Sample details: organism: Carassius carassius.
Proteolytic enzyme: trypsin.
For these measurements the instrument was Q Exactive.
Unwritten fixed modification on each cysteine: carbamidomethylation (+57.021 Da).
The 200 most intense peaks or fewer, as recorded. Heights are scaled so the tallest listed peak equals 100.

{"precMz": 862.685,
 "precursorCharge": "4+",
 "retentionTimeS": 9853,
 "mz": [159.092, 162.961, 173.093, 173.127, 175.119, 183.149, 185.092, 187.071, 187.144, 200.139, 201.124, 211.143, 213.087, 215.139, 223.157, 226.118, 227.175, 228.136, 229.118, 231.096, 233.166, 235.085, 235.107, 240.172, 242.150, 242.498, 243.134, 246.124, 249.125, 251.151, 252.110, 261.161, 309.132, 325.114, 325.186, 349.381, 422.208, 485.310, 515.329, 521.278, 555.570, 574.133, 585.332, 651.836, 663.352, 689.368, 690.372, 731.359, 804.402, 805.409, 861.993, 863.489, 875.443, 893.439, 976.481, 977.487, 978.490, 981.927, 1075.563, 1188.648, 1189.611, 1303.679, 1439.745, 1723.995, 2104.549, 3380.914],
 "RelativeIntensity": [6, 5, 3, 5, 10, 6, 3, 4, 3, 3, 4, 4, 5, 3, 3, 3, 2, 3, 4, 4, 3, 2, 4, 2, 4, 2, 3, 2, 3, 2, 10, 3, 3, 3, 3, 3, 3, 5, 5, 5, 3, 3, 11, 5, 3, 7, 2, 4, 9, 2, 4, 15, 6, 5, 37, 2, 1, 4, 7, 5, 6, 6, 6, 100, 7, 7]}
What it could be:
#1 NHGLVSVGETVEEAFYYIHNLVTACEIQVR | probable, 90%
Mods: only the fixed ones
Explained intensity: 31%
Bonds covered: 14 of 29
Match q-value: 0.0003
Observed mass: 3446.711 Da
Order not fixed by the main ion series: N1-H2, S6-E9, T10-I18, C25-E26, I27-V29
Annotated peaks:
y1 175.119
b2-NH3 235.085
b2 252.110
b3 309.132
b4 422.208
y4 515.329
b5 521.278
y11^2 651.836
b7-H2O 689.368
b7-H2O isotope 690.372
y6 804.402
y6 isotope 805.409
y7 875.443
b9 893.439
y8 976.481
y8 isotope 977.487
y8 2nd isotope 978.490
y9 1075.563
y10 1188.648
y12 1439.745